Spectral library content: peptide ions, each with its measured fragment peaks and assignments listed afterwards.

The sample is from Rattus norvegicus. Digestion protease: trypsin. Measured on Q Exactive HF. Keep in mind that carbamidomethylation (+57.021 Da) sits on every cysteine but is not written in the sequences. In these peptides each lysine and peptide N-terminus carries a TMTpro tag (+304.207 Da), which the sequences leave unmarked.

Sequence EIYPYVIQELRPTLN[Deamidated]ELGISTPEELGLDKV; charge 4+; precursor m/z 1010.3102
-----
136.076 = 7 = imm(Y),
143.118 = 7,
199.108 = 14 = int. PT,
215.139 = 7 = int. TL,
227.102 = 24 = int. PE,
230.170 = 6,
270.145 = 8,
305.214 = 13 = whole tag,
328.147 = 8,
356.145 = 30 = int. PEE,
371.192 = 8 = int. IQE,
388.288 = 12,
434.257 = 25 = b1,
547.340 = 33 = b2,
550.388 = 30 = y2,
635.332 = 18,
665.415 = 35 = y3,
682.409 = 7 = a3,
706.369 = 20,
710.404 = 54 = b3,
718.442 = 9 = int. GLDK,
778.499 = 13 = y4,
807.456 = 6 = b4,
834.410 = 8,
835.412 = 99,
835.518 = 51 = y5,
933.477 = 7,
934.479 = 100,
948.604 = 13 = y6,
970.520 = 20 = b5,
991.501 = 19,
1068.089 = 27 = b15(2+),
1068.588 = 49 = b15(2+) 13C,
1106.528 = 38,
1162.551 = 8,
1163.550 = 20,
1182.675 = 7 = b7,
1245.584 = 8,
1246.586 = 9,
1264.597 = 41,
1303.742 = 23 = y9,
1329.628 = 20,
1347.634 = 36,
1364.634 = 8,
1398.646 = 15,
1416.655 = 18,
1425.774 = 7,
1434.666 = 25,
1598.758 = 15,
1616.772 = 11,
1652.793 = 11,
1708.958 = 33 = b11,
1992.148 = 12 = a14,
2020.149 = 19 = b14,
2264.213 = 51 = b16,
2349.306 = 6 = a17,
2377.296 = 15 = b17,
2434.320 = 61 = b18,
2519.408 = 14 = a19,
2547.404 = 16 = b19,
2616.425 = 10 = b20-18,
2634.435 = 10 = b20,
2707.489 = 7,
2717.473 = 8 = b21-18
-----
Match confidence: 0.95